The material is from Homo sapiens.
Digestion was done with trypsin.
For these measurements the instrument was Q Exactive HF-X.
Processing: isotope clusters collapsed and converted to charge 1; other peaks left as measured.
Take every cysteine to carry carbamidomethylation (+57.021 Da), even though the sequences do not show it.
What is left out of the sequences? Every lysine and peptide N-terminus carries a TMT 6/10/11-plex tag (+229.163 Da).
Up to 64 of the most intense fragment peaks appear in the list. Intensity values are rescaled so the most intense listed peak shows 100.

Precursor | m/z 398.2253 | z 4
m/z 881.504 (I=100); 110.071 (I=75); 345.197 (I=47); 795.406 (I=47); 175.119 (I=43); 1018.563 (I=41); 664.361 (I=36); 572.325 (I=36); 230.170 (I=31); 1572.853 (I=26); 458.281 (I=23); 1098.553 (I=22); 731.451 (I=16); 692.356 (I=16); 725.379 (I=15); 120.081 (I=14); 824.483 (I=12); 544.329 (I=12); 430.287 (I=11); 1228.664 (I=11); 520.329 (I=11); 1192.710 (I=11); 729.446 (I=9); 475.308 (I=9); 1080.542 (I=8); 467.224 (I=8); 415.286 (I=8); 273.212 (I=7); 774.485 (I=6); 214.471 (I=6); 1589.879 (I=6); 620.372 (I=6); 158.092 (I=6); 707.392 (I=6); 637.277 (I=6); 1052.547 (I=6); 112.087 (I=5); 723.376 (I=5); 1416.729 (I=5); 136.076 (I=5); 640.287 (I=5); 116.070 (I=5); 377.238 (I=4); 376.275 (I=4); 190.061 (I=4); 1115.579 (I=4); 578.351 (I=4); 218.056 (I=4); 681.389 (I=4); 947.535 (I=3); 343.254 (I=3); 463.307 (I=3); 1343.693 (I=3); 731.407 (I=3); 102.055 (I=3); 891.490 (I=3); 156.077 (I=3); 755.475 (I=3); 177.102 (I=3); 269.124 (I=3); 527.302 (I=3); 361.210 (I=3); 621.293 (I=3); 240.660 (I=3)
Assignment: DLNHGKYER
Estimated confidence: 99%
PTMs: only the fixed ones | Calculated monoisotopic mass: 1588.8727 Da | Precursor error: -0.4 ppm | Bond coverage: 7 of 8 | Source protein: ATP-binding cassette sub-family D member 3 (ABCD3, P28288) | Organism: Homo sapiens | Stretches of unproven order: Y7-E8
What each peak is: 102.055 = imm(E), 110.071 = imm(H), 112.087 = imm(R-NH3), 136.076 = imm(Y), 158.092 = y1-NH3, 175.119 = y1, 230.170 = whole tag, 345.197 = b1, 415.286 = internal GK, 430.287 = a2, 458.281 = b2, 467.224 = y3, 544.329 = a3, 572.325 = b3, 578.351 = internal GKY, 692.356 = b4-NH3, 707.392 = internal GKYE, 824.483 = y4, 881.504 = y5, 1018.563 = y6, 1115.579 = y7-NH3, 1228.664 = y8-NH3, 1589.879 = precursor